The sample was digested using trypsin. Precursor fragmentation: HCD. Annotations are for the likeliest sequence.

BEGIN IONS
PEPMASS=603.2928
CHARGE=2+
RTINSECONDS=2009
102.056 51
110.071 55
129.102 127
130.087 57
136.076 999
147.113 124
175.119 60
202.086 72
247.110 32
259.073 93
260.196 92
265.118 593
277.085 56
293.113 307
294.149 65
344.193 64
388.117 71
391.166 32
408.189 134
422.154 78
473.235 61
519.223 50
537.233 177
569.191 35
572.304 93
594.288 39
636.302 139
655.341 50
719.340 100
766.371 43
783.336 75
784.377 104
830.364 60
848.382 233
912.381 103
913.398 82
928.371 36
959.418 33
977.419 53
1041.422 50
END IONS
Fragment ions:
147.113  y1
260.196  y2
129.102  y1-H2O
130.087  y1-NH3
391.166  b4-H2O
928.371  b9-H2O
102.056  a1
594.288  precursor-H2O^2
110.071  immonium H
136.076  immonium Y
Call: EAAHTAYSDIK (prob. 60%)
Precursor neutral mass: 1204.571 Da